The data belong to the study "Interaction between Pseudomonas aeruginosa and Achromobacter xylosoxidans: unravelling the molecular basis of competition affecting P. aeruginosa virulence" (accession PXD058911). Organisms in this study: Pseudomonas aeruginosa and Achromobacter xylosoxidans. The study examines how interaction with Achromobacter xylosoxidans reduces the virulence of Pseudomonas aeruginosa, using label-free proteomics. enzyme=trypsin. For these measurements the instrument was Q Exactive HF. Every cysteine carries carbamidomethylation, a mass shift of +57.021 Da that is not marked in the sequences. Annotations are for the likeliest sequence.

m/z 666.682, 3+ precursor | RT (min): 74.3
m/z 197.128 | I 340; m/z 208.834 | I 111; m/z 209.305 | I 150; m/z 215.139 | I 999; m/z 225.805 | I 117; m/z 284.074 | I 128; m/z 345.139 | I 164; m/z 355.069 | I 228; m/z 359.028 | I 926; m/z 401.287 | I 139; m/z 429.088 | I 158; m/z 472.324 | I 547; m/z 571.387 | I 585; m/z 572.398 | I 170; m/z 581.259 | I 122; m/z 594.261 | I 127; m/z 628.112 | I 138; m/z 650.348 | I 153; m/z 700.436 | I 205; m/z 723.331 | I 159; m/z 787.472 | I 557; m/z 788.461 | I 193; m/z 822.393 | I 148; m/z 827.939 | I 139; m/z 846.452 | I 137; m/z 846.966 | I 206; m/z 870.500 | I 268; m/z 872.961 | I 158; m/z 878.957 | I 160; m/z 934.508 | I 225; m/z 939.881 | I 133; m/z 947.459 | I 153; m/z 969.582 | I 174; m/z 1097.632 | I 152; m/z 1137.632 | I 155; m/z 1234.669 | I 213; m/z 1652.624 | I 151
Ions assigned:
215.139 a2
571.387 y5
787.472 y7
472.324 y4
870.500 y8-CH4SO
934.508 y8
700.436 y6
345.139 int. TDQ
947.459 b8-H2O
1097.632 y10-CH4SO
401.287 y3
827.939 y14^2
Call: EITDQLHQVM[+15.9949]SEVALLR
Est. probability: 0.90
Also possible: none
Modifications: oxidation on M10
Bond coverage: 7 of 16
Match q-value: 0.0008
Protein match: Secreted exoenzyme S (exoS, G3XDA1)
Residues: 205-221
Species: Pseudomonas aeruginosa
Precursor neutral mass: 1997.024 Da